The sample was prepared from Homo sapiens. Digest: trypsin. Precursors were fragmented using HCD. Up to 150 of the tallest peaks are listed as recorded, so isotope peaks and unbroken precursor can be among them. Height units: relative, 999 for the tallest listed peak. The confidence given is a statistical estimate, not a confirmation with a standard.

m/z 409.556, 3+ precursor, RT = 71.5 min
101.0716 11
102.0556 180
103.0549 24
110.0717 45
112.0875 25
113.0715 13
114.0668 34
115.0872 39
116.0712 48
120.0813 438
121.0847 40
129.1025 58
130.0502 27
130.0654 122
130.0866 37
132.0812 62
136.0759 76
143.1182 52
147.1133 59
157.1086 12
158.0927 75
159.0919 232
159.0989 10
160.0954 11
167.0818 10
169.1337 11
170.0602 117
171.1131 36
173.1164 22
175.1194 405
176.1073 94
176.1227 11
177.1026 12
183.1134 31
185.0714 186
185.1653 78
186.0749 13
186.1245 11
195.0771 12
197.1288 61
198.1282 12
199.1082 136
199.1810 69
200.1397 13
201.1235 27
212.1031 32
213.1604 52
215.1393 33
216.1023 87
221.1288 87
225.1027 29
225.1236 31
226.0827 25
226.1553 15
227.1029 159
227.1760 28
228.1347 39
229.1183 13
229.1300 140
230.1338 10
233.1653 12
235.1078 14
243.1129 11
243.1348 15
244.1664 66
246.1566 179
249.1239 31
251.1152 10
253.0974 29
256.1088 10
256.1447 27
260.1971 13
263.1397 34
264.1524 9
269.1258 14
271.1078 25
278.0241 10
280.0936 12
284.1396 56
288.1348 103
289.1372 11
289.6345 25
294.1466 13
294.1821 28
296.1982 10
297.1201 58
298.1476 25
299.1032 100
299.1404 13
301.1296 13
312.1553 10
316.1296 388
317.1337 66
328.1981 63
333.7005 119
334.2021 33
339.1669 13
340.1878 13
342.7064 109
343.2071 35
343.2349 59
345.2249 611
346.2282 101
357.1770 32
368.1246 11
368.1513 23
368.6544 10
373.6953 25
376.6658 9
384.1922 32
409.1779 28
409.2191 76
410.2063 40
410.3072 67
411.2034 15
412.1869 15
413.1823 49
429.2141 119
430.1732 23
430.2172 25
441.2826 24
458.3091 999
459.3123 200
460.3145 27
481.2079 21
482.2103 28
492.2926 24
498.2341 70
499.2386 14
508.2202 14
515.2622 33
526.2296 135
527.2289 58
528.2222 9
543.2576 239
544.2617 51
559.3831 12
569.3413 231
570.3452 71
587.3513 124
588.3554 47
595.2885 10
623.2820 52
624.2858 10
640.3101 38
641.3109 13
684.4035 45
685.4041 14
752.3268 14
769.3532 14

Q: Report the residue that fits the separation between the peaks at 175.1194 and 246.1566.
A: Here the gap is 71.0372, a match for alanine (A) with its residue mass of 71.0371.

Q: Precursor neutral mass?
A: 1225.646 Da, from (m/z − 1.00728) × 3.

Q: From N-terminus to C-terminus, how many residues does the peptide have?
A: Number of residues: 10.

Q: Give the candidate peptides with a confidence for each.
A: WELNPEIVAR, probability 99%

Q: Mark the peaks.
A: imm(E) 102.0556, imm(R-NH3) 112.0875, internal VA-CO 143.1182, y1-H2O 157.1086, y1-NH3 158.0927, imm(W) 159.0919, imm(W) iso1 160.0954, internal VA 171.1131, y3^2+ 173.1164, y1 175.1194, y1 iso1 176.1227, internal IV-CO 185.1653, internal PE-CO 199.1082, internal LN-CO 200.1397, internal NP 212.1031, internal IV 213.1604, internal EL-CO 215.1393, internal EL-H2O 225.1236, internal PE 227.1029, internal LN 228.1347, y2-NH3 229.1300, y2-NH3 iso1 230.1338, internal EL 243.1348, y2 246.1566, a2 288.1348, a2 iso1 289.1372, y5^2+ 294.1821, b2 316.1296, b2 iso1 317.1337, y3-NH3 328.1981, y6-H2O^2+ 333.7005, y6-H2O^2+ iso1 334.2021, internal ELN-H2O 339.1669, internal PEI 340.1878, y6^2+ 342.7064, y6^2+ iso1 343.2071, y3 345.2249, y3 iso1 346.2282, internal ELN 357.1770, b3-H2O 411.2034, b3 429.2141, b3 iso1 430.2172, y4-NH3 441.2826, y4 458.3091, y4 iso1 459.3123, y4 iso2 460.3145, a4 515.2622, b4-NH3 526.2296, b4-NH3 iso1 527.2289, b4 543.2576, b4 iso1 544.2617, y5-H2O 569.3413, y5-H2O iso1 570.3452, y5 587.3513, y5 iso1 588.3554, b5-NH3 623.2820, b5-NH3 iso1 624.2858, b5 640.3101, b5 iso1 641.3109, y6 684.4035, y6 iso1 685.4041, b6-NH3 752.3268, b6 769.3532

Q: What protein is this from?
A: Large ribosomal subunit protein bL9m (MRPL9, Q9BYD2), residues 182 to 191.

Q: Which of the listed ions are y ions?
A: y1, y2, y3, y4, y5 and y6.

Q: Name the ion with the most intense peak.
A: Peak m/z 458.3091 -> y4: the last 4 residues (IVAR), charge 1+.

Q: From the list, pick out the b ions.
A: b2, b3, b4, b5 and b6.